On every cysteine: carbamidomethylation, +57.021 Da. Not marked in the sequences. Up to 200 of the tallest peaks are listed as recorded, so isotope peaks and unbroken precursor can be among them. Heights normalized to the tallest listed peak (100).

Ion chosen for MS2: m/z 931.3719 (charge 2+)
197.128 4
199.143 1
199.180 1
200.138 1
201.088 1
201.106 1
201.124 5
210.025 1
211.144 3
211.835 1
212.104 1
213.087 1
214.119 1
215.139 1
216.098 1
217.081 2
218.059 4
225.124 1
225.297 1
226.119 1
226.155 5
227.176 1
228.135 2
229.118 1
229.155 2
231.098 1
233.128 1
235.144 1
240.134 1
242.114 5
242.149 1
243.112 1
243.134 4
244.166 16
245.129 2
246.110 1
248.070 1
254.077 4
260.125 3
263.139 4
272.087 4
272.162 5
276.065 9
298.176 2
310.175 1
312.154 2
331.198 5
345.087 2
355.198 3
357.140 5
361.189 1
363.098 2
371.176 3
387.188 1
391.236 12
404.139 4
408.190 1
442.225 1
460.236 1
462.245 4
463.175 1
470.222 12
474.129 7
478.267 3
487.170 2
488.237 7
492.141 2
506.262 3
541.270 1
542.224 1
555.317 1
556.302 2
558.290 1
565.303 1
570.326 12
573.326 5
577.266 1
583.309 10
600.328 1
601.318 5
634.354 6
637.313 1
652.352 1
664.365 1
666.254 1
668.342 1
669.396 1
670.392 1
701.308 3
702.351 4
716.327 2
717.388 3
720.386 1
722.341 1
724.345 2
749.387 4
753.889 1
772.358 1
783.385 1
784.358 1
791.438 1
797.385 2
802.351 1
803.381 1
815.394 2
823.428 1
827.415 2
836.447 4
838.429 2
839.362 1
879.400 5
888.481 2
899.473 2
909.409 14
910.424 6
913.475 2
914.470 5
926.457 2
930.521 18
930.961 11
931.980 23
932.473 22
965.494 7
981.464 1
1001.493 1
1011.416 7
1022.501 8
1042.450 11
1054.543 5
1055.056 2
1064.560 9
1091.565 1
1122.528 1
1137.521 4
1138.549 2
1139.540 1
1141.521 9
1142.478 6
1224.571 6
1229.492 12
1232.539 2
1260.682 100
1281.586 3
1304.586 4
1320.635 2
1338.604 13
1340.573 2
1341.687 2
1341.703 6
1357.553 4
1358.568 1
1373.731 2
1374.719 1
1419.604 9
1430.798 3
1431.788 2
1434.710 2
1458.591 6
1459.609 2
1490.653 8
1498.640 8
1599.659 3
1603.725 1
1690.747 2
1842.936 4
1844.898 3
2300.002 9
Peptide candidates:
1. CGWTQSMGDDFDWTR, high, 85%
Calculated mass: 1860.7196 Da; Intensity explained: 7%; Bond coverage: 9 of 14; Protein match: MAM and LDL-receptor class A domain-containing protein (NEMVEDRAFT_v1g239043, A7RL31); Protein's organism: Nematostella vectensis; Neutral mass: 1860.729 Da; Termini: one end was not made by the enzyme; Residues whose order the peaks leave open: C1-G2, S6-M7, G8-D9, W13-R15
Explained peaks: y(3) (462.245), y(4) (577.266), y(5) (724.345), y(6) (839.362), y(8) (1011.416), y(10) (1229.492), y(11) (1357.553), y(12) (1458.591), b(2) (218.059), b(3) (404.139), b(4)-H2O (487.170), y(11) M+1 (1358.568)

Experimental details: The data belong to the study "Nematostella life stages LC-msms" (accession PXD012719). organism=Nematostella vectensis. Protease used: trypsin. The mass spectrometer was Q Exactive. Fragments with a clear isotope pattern were recalculated as singly charged ions.